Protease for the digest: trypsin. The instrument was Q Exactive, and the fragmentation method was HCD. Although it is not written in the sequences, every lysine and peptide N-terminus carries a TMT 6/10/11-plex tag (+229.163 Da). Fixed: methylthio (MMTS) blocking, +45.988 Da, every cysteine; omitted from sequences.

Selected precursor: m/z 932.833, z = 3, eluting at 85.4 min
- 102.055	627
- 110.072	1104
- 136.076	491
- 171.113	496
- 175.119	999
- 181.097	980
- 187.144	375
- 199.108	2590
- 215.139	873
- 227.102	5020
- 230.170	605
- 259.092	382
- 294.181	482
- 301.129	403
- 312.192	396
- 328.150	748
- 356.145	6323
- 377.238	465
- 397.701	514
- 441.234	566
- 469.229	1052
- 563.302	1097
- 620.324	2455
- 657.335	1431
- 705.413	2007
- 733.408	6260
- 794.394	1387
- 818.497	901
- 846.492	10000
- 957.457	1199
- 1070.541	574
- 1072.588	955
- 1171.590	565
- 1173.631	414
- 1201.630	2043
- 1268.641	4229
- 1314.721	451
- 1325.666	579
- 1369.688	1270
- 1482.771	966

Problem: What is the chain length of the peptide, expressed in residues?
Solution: The peptide is 22 residues long.

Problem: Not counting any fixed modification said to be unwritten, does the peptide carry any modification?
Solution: None to report.

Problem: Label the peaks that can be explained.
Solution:
| m/z | ion |
|---|---|
| 175.12 | y(1) +R |
| 657.34 | y(5) |
| 794.39 | y(6) +H |
| 397.70 | y(6)++ |
| 957.46 | y(7) +Y |
| 1070.54 | y(8) +L |
| 1171.59 | y(9) +T |
| 1268.64 | y(10) +P |
| 1369.69 | y(11) +T |
| 1482.77 | y(12) +L |
| 377.24 | b(1) +F |
| 563.30 | b(3) +GE |
| 620.32 | b(4) +G |
| 733.41 | b(5) +L |
| 846.49 | b(6) +L |
| 1072.59 | b(8) +PE |
| 1201.63 | b(9) +E |
| 1314.72 | b(10) +I |
| 705.41 | a(5) |
| 818.50 | a(6) |
| 1173.63 | a(9) |
| 171.11 | internal GL |
| 181.10 | internal TP-H2O |
| 187.14 | internal LT-CO |
| 199.11 | internal TP |
| 215.14 | internal LT |
| 227.10 | internal PE |
| 259.09 | internal EE |
| 294.18 | internal LTP-H2O |
| 301.13 | internal YH |
| 312.19 | internal LTP |
| 356.15 | internal PEE |
| 469.23 | internal LPEE |
| 102.06 | imm E |
| 110.07 | imm H |
| 136.08 | imm Y |
| 230.17 | whole tag |

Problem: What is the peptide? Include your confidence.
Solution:
1. FGEGLLPEEILTPTLYHGYYVR (confidence 99%)

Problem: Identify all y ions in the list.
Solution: y1, y5, y6, y7, y8, y9, y10, y11 and y12.

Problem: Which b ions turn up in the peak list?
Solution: b1, b3, b4, b5, b6, b8, b9 and b10.